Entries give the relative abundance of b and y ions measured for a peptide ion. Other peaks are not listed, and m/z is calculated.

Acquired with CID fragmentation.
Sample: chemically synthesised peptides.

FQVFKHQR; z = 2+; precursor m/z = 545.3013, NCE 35
175.1190=11.8%(y1) 276.1343=80.8%(b2) 284.6693=2.0%(y4(2+)) 303.1775=20.4%(y2)
358.2036=6.1%(y5(2+)) 375.2027=41.0%(b3) 394.2161=2.0%(b6(2+)) 407.7378=31.5%(y6(2+))
440.2365=100.0%(y3) 458.2454=5.5%(b7(2+)) 471.7670=20.9%(y7(2+)) 522.2711=55.9%(b4)
568.3314=41.1%(y4) 650.3661=10.1%(b5) 715.3998=98.5%(y5) 787.4250=4.2%(b6)
814.4683=96.2%(y6) 915.4835=15.2%(b7) 942.5268=8.3%(y7)

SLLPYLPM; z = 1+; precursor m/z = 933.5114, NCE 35
314.2074=0.3%(b3) 360.1952=0.8%(y3) 411.2602=0.7%(b4) 523.2585=0.3%(y4)
574.3235=8.6%(b5) 620.3112=15.4%(y5) 687.4076=100.0%(b6) 733.3953=2.9%(y6)
784.4603=19.2%(b7) 846.4794=0.2%(y7)

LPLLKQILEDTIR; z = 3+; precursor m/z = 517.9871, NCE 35
175.1190=3.5%(y1) 195.1290=0.6%(y3(2+)) 211.1441=12.0%(b2) 283.2072=0.2%(b5(2+))
288.2030=2.5%(y2) 317.1638=1.1%(y5(2+)) 324.2282=8.3%(b3) 347.2365=3.5%(b6(2+))
373.7058=6.0%(y6(2+)) 403.7786=13.4%(b7(2+)) 430.2478=2.0%(y7(2+)) 437.3122=9.4%(b4)
460.3206=21.1%(b8(2+)) 494.2771=3.1%(y8(2+)) 504.2776=33.1%(y4) 524.8419=0.8%(b9(2+))
558.3246=19.5%(y9(2+)) 565.4072=4.0%(b5) 614.8666=34.3%(y10(2+)) 632.8792=1.3%(b11(2+))
633.3203=64.2%(y5) 671.4086=100.0%(y11(2+)) 689.4212=0.7%(b12(2+)) 693.4658=6.1%(b6)
719.9351=71.3%(y12(2+)) 746.4043=16.9%(y6) 806.5499=12.6%(b7) 859.4883=2.9%(y7)
919.6339=2.6%(b8) 987.5469=2.9%(y8) 1048.6765=0.1%(b9) 1115.6418=0.3%(y9)
1264.7511=0.1%(b11)

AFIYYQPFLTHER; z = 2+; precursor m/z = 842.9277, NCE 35
304.1616=1.4%(y2) 332.1969=7.0%(b3) 401.7140=0.3%(y6(2+)) 441.2205=4.5%(y3)
450.2403=3.3%(y7(2+)) 495.2602=8.3%(b4) 514.2696=0.7%(y8(2+)) 542.2681=14.6%(y4)
595.8013=3.0%(y9(2+)) 655.3522=4.5%(y5) 658.3235=12.1%(b5) 677.3329=23.3%(y10(2+))
733.8750=15.7%(y11(2+)) 786.3821=15.4%(b6) 802.4206=8.2%(y6) 807.4092=5.8%(y12(2+))
883.4349=1.6%(b7) 899.4734=100.0%(y7) 1027.5320=34.6%(y8) 1030.5033=2.5%(b8)
1143.5874=7.3%(b9) 1190.5953=29.9%(y9) 1244.6350=1.7%(b10) 1353.6586=12.2%(y10)
1381.6940=2.1%(b11) 1466.7427=1.3%(y11) 1510.7366=4.1%(b12)

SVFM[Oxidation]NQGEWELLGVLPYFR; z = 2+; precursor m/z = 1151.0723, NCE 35
322.1874=0.6%(y2) 334.1761=0.2%(b3) 481.2115=0.4%(b4) 485.2507=0.5%(y3)
539.3264=0.3%(y9(2+)) 582.3035=69.8%(y4) 595.2545=0.4%(b5) 603.8477=1.7%(y10(2+))
695.3875=100.0%(y5) 723.3130=3.1%(b6) 761.4086=0.2%(y12(2+)) 780.3345=0.5%(b7)
794.4559=4.5%(y6) 851.4774=44.1%(y7) 909.3771=1.8%(b8) 910.9702=0.5%(y15(2+))
964.5615=14.0%(y8) 984.4879=2.8%(y16(2+)) 1058.0221=8.2%(y17(2+)) 1077.6455=10.1%(y9)
1095.4564=2.0%(b9) 1107.5563=0.6%(y18(2+)) 1206.6881=10.1%(y10) 1224.4990=3.7%(b10)
1337.5830=5.1%(b11) 1392.7675=9.4%(y11) 1450.6671=14.3%(b12) 1507.6886=4.0%(b13)
1521.8101=3.8%(y12) 1578.8315=7.1%(y13) 1606.7570=49.0%(b14) 1706.8900=1.9%(y14)
1719.8411=19.5%(b15) 1816.8938=0.2%(b16) 1820.9330=0.8%(y15) 1979.9572=2.2%(b17)